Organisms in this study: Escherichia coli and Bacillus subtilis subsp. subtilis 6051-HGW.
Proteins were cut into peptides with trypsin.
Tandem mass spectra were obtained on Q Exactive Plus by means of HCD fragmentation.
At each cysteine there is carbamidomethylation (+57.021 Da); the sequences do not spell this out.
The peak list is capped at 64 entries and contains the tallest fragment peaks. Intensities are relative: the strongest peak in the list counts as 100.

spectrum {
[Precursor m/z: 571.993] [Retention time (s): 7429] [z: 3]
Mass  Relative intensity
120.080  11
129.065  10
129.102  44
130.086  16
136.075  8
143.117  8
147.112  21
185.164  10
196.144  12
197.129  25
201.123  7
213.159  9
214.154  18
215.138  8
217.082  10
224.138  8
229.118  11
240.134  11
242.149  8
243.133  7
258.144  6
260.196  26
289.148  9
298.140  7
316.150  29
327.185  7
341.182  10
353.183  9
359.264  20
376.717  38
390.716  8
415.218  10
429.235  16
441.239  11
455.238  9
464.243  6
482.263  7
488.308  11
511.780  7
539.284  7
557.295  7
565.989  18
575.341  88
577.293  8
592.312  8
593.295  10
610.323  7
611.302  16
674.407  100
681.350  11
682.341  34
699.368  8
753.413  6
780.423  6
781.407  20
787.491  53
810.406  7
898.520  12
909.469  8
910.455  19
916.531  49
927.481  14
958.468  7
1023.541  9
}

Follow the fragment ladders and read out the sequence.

For the precursor at m/z 571.993 in charge state 3+, the neutral mass is 1712.957 Da.

y fragments, read from the C-terminus, starting with one water and one proton (19.018):
y1 147.112: +128.094 = K
y2 260.196: +113.084 = L/I
y3 359.264: +99.068 = V
y4 488.308: +129.044 = E
y5 575.341: +87.033 = S
y6 674.407: +99.066 = V
y7 787.491: +113.084 = L/I
y8 916.531: +129.040 = E
Last y ion to whole peptide (MH+): 797.43 = a gap, left open

b series, N-terminal end first, starting from the mass of a proton (1.007):
b2 242.149: +241.142 = perhaps L/I + Q (order unknown)
b(n) 699.368: +457.219 = a gap, left open
b(n) 927.481: +228.113 = perhaps D + L/I, or E + V, or M + P (order unknown)

Between the cleavages of b 699.368 and y 916.531, by the precursor mass: 99.07 = V

Partial sequence: [241.142 Da][457.219 Da]VELVSEVLK. L = Leu or Ile.

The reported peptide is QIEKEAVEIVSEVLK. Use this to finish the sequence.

241.142: QI, 241.143 by calculation
457.219: EKEA, 457.217 by calculation
Peptide mass: 1712.956 Da (calculated).

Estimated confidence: near certain
Matched peaks:
674.407 → y6
575.341 → y5
787.491 → y7
916.531 → y8
129.102 → y1-18
682.341 → b6-17
316.150 → int. VSE
260.196 → y2
147.112 → y1
781.407 → b7-17
359.264 → y3
910.455 → b8-17
565.989 → p-18^3+
214.154 → a2
429.235 → int. EIVS
611.302 → b5-17
130.086 → y1-17
927.481 → b8
898.520 → y8-18
229.118 → int. VE
681.350 → b6-18
240.134 → int. EK-18
488.308 → y4
217.082 → int. SE
185.164 → int. IV-28
415.218 → int. VSEV
341.182 → b6-18^2+
213.159 → int. IV
1023.541 → b9-17
353.183 → b3-18
455.238 → b8-18^2+
390.716 → b7-18^2+
699.368 → b6
224.138 → b2-18
909.469 → b8-18
215.138 → int. IE-28
242.149 → b2
201.123 → int. VE-28
610.323 → b5-18
298.140 → int. VSE-18
511.780 → b9-18^2+
243.133 → int. IE
482.263 → b4-17
464.243 → b8^2+
780.423 → b7-18
258.144 → int. EK